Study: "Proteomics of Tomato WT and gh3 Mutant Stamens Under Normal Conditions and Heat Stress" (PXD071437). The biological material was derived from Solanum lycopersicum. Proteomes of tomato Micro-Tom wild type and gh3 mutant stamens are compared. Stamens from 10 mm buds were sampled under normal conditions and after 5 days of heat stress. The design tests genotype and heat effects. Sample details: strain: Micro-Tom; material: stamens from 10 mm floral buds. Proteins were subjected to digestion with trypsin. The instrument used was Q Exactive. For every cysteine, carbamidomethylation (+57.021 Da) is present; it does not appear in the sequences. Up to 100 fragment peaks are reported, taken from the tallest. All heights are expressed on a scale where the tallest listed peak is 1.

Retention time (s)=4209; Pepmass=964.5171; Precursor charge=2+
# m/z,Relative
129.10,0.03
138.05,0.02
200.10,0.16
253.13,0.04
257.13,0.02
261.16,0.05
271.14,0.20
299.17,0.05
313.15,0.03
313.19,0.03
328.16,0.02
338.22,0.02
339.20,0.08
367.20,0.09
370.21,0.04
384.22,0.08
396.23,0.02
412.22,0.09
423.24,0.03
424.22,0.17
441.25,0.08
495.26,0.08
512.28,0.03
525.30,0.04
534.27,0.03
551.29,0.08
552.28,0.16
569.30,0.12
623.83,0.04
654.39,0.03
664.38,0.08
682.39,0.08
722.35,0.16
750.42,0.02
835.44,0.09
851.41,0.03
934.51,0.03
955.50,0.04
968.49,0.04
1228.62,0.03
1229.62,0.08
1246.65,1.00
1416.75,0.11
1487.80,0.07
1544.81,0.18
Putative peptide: QAALGAGIPNTVICTTVNK
Match confidence: 0.99
Elemental formula: C82H142N24O27S; Monoisotopic mass: 1927.0197 Da; Mass error: -0.0 ppm; Share of listed intensity explained: 93%; Bond coverage: 11 of 18; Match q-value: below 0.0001; Source protein: Acetyl-CoA C-acetyltranferase 1 (ACAT1, A0A3Q7GJA8); Location: 78-96; Stretches of unproven order: Q1-A2, P9-T11, C14-V17, N18-K19
Fragment ions:
- y2, 261.16
- y6, 722.35
- y7, 835.44
- y8, 934.51
- y11, 1246.65
- y11²⁺, 623.83
- y13, 1416.75
- y14, 1487.80
- y15, 1544.81
- b2, 200.10
- b3, 271.14
- b4, 384.22
- b5, 441.25
- b6, 512.28
- b7, 569.30
- b8, 682.39
- y1-H2O, 129.10
- y11-H2O, 1228.62
- y11-NH3, 1229.62
- b3-H2O, 253.13
- b4-NH3, 367.20
- b5-H2O, 423.24
- b5-NH3, 424.22
- b6-NH3, 495.26
- b7-H2O, 551.29
- b7-NH3, 552.28
- b8-H2O, 664.38
- a8, 654.39
- precursor-H2O²⁺, 955.50
- internal LGAG, 299.17
- internal PNT, 313.15
- internal AALG, 313.19
- internal AGIP, 339.20
- internal PNTV, 412.22
- internal PNTVI, 525.30